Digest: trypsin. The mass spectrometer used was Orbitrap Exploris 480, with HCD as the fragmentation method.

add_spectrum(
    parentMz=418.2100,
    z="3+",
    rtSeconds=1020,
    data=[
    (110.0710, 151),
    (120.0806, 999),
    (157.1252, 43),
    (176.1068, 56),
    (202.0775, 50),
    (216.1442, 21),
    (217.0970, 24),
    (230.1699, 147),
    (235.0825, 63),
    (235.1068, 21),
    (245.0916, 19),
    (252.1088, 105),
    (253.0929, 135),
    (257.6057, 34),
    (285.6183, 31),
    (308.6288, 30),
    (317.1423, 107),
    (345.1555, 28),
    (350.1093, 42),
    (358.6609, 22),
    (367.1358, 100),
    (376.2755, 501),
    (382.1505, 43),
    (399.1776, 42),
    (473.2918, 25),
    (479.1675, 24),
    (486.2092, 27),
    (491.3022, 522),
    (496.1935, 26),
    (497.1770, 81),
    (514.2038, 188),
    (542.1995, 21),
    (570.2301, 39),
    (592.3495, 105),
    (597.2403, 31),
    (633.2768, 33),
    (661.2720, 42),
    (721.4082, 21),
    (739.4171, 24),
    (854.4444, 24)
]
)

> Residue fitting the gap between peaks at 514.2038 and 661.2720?
Gap of 147.0682 observed, consistent with residue mass 147.0684 for phenylalanine (F).

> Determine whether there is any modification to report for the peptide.
Yes, the peptide has a TMT 6/10/11-plex tag on K8.

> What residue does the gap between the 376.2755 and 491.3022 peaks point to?
Observed 115.0267, residue mass 115.0269, matched to aspartate (D).

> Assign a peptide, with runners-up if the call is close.
FNHDFTDK[+229.1629] - 0.99

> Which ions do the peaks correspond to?
120.0806 (imm. F) | 491.3022 (y2) | 376.2755 (y1) | 514.2038 (b4) | 110.0710 (imm. H) | 230.1699 (tag ion) | 253.0929 (int(HD)) | 592.3495 (y3) | 252.1088 (int(NH)) | 367.1358 (int(NHD)) | 497.1770 (b4-NH3) | 382.1505 (b3-NH3) | 661.2720 (b5) | 399.1776 (b3) | 257.6057 (b4^2) | 633.2768 (a5) | 486.2092 (a4) | 496.1935 (b4-H2O) | 473.2918 (y2-H2O) | 854.4444 (y5) | 739.4171 (y4) | 721.4082 (y4-H2O) | 245.0916 (b2-NH3)